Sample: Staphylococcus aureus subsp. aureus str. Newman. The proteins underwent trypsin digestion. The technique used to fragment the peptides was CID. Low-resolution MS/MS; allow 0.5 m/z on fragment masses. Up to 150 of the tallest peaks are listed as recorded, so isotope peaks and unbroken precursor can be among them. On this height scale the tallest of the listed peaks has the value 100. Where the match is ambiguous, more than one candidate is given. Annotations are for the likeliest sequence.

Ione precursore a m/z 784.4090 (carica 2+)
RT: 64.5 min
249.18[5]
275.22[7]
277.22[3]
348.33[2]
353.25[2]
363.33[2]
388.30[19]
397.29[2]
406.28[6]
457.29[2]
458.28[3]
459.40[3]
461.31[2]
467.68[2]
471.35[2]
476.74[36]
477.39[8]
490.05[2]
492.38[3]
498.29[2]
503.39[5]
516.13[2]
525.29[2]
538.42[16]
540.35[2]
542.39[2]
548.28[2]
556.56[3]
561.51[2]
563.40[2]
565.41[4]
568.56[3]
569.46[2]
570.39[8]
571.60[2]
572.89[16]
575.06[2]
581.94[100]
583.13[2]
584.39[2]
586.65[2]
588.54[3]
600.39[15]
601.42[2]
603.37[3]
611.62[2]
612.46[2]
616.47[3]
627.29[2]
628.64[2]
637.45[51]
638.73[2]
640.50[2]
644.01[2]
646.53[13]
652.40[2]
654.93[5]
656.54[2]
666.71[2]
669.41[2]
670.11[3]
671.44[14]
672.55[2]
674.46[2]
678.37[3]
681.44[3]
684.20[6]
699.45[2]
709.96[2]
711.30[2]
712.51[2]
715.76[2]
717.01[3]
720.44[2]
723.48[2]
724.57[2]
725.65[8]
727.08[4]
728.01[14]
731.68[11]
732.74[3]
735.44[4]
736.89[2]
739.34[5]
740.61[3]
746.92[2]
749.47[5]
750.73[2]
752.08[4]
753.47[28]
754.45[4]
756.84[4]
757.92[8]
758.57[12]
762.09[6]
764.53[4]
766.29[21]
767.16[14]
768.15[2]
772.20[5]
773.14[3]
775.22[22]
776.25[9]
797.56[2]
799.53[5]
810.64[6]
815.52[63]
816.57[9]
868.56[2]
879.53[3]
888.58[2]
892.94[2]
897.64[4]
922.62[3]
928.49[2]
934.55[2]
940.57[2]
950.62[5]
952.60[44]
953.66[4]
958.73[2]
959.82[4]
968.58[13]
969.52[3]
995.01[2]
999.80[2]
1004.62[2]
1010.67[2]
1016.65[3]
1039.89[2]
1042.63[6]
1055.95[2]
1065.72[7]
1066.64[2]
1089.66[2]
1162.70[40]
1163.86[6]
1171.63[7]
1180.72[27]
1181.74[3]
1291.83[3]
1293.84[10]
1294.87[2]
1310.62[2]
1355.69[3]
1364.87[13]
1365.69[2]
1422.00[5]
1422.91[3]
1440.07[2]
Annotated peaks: 581.94: y12^2, 815.52: y9, 637.45: y13-H2O^2, 952.60: y10, 1162.70: y12, 476.74: y10^2, 753.47: b6, 1180.72: b11, 388.30: y4 or b3-H2O, 572.89: y12-H2O^2, 600.39: y6, 728.01: y14^2, 671.44: y7, 1364.87: b13, 968.58: b9, 646.53: y13^2, 758.57: y8, 1293.84: b12, 816.57: y9 isotope, 275.22: y3, 406.28: b3, 1163.86: y12 isotope, 810.64: b7, 950.62: b9-H2O, 249.18: a2, 754.45: b6 isotope, 953.66: y10 isotope, 897.64: b8, 735.44: b6-H2O, 616.47: b5, 1291.83: y13, 879.53: b8-H2O, 277.22: b2, 1181.74: b11 isotope, 969.52: b9 isotope, 1294.87: b12 isotope, 940.57: a9, 601.42: y6 isotope, 672.55: y7 isotope, 1365.69: b13 isotope
Top hit: LYEPIHGSAPDIAGK
Confidence: 0.99
Formula: C71H110N18O22
Theoretical neutral mass: 1566.8042 Da
Mass error: -0.5 ppm
Explained intensity: 61%
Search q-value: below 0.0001
Order taken from the database: P4-I5, P10-D11, G14-K15